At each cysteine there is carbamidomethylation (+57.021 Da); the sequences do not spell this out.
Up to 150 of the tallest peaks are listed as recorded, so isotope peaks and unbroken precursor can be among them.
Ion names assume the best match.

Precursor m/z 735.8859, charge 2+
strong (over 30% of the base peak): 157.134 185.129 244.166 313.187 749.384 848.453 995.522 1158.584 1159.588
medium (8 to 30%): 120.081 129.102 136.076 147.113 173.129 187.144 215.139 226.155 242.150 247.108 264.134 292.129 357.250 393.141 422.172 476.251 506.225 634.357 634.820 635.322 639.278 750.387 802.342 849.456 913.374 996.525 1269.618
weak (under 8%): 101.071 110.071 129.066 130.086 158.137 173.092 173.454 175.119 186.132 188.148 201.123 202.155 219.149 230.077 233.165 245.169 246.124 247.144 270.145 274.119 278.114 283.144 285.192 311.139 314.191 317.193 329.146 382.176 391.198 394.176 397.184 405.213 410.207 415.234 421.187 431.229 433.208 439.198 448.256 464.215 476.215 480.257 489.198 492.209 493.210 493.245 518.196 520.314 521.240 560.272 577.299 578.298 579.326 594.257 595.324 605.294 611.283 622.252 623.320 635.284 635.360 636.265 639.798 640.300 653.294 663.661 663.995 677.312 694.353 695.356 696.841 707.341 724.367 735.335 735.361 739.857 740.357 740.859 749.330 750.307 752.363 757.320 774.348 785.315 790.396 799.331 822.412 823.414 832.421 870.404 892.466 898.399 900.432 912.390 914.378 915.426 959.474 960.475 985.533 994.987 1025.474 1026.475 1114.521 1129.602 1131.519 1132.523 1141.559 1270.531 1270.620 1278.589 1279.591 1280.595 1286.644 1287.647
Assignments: y1 +K 147.113, y2 +P 244.166, y3 +L 357.250, y4 +Y 520.314, y5 +N 634.357, y6 +D 749.384, y7 +V 848.453, y8 +F 995.522, y9 +Y 1158.584, y10 +Q 1286.644, b2 +AL 185.129, b3 +Q 313.187, b4 +Y 476.251, b5 +F 623.320, b9 1114.521, y1-H2O 129.102, y1-NH3 130.086, y2-H2O 226.155, y9-NH3 1141.559, y10-NH3 1269.618, y10-H2O++ 634.820, a2 157.134, a3 285.192, a4 448.256, a5 595.324, internal-FV-CO 219.149, internal-DN 230.077, internal-LQ 242.150, internal-FV 247.144, internal-QY-CO 264.134, internal-NY 278.114, internal-YF-CO 283.144, internal-QY 292.129, internal-YF 311.139, internal-VDN 329.146, internal-NYL 391.198, internal-DNY 393.141, internal-LQY 405.213, internal-YFV 410.207, internal-QYF 439.198, internal-FVDN 476.215, internal-VDNY 492.209, internal-DNYL 506.225, immonium Q 101.071, immonium F 120.081, immonium Y 136.076, a2 iso1 158.137, b2 iso1 186.132, y2 iso1 245.169, b3 iso1 314.191, internal-VDNY iso1 493.210, y10-H2O++ iso1 635.322, y6 iso1 750.387, y7 iso1 849.456, y8 iso1 996.525, y9 iso1 1159.588, y10-NH3 iso1 1270.620, y10 iso1 1287.647
Proposed sequence: ALQYFVDNYLPK 99%
PTMs: none | Error: +1.2 ppm | Matched intensity: 69% | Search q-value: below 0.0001

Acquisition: Species listed for the study: Sulfurospirillum multivorans and Sulfurospirillum cavolei NBRC 109482. Sample details: material: cells; extract: crude extract, short SDS gel cleanup. The peptides result from digestion with trypsin. Recorded with HCD fragmentation (instrument: Orbitrap Fusion).